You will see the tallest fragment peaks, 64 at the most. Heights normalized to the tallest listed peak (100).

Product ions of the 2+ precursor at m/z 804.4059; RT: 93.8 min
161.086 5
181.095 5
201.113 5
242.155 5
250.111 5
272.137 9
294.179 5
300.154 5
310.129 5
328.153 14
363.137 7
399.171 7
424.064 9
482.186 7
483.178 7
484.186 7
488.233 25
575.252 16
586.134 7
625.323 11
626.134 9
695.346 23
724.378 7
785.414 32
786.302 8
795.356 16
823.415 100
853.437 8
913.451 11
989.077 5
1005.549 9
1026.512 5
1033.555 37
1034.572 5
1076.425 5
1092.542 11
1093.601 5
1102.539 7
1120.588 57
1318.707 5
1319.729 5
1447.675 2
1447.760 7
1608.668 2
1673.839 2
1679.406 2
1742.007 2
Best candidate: DRFYIQPLSPTEAA (90%)
Molecular formula: C73H110N18O23 | Error: -1.2 ppm | Backbone bonds with an ion: 7 of 13 | Measured neutral mass: 1606.797 Da | Termini: one end was not made by the enzyme | Stretches of unproven order: D1-R2, F3-I5, P7-L8, P10-T11
Labelled peaks:
823.415: b6
1120.588: b9
1033.555: b8
785.414: y8
488.233: y5
695.346: b5
328.153: int. PTE
625.323: int. PLSPTE
913.451: y9
272.137: b2
724.378: b12++
1447.760: b12
1318.707: b11

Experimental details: Organism: Arabidopsis thaliana. The proteins were cleaved with trypsin. Instrument for these spectra: TripleTOF 5600.